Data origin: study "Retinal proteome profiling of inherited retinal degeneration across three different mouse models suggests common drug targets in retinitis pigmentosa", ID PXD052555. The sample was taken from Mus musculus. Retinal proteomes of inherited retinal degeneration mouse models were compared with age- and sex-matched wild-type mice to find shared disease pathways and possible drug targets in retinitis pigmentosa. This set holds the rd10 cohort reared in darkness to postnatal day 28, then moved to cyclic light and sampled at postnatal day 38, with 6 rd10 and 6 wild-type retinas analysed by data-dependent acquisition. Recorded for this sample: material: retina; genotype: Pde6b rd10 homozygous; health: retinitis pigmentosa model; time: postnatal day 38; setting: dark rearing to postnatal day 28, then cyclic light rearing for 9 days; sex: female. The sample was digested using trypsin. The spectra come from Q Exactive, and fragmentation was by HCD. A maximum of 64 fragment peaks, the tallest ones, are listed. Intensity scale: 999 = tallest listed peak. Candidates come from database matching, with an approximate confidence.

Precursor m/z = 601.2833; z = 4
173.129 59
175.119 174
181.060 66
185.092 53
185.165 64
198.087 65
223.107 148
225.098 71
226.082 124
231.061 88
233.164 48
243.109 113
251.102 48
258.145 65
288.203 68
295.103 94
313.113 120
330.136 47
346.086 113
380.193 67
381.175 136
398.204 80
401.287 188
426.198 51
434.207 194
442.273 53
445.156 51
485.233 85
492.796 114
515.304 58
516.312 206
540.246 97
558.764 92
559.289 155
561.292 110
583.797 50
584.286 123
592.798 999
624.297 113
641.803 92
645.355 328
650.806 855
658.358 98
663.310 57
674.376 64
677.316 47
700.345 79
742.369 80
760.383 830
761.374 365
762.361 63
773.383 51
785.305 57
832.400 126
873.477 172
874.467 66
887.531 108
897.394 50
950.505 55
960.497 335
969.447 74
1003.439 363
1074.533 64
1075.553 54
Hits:
1. KME(cam)IVDDDVPSFHAHGYQEK (long shot)
2. (cam)-KMEIVDDDVPSFHAHGYQEK (long shot)
3. KM(cam)EIVDDDVPSFHAHGYQEK (long shot)
Neutral mass: 2401.104 Da
Peak annotations under the best match:
  258.145 y2-H2O
  346.086 DDD internal
  434.207 y11+++
  445.156 VDDD internal
  485.233 y8++
  558.764 y9++
  559.289 b4
  624.297 y5
  641.803 y11-H2O++
  650.806 y11++
  658.358 b5
  677.316 PSFHAH internal
  700.345 y12++
  773.383 b6
  832.400 y7
  969.447 y8
  1003.439 b8